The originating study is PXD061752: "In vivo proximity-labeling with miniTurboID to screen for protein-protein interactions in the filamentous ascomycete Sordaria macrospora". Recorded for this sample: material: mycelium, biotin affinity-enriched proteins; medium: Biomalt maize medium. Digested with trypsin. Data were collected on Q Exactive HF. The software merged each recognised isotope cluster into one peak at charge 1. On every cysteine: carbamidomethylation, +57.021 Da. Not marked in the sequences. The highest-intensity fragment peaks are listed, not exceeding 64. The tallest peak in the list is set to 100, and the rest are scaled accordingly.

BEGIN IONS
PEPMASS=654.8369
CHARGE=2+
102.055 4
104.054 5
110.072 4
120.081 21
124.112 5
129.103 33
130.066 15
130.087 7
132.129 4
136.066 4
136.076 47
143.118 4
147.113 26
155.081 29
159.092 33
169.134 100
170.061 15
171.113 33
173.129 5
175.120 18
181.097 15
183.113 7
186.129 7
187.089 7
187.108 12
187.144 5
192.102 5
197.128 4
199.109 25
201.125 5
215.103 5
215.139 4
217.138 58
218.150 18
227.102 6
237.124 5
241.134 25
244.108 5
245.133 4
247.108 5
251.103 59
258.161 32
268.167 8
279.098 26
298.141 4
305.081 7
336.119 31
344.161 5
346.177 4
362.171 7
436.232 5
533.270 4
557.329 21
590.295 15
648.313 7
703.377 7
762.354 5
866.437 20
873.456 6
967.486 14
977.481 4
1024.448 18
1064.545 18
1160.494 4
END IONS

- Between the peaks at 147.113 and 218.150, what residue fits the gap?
  The observed gap, 71.037, agrees with the residue mass of alanine (A), 71.037.

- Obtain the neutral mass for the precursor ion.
  1307.659 Da [(m/z − 1.00728) × 2].

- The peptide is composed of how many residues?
  11 residues long.

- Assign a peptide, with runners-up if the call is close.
  LMPTYLGWEAK [99%]

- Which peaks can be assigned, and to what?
  102.06: immonium E, 104.05: immonium M, 129.10: y1-H2O, 130.09: y1-NH3, 136.08: immonium Y, 147.11: y1, 159.09: immonium W, 201.13: y2-NH3, 217.14: a2, 218.15: y2, 245.13: b2, 344.16: internal PTY-H2O, 362.17: internal PTY, 533.27: y4, 590.30: y5, 703.38: y6, 866.44: y7, 967.49: y8, 1064.55: y9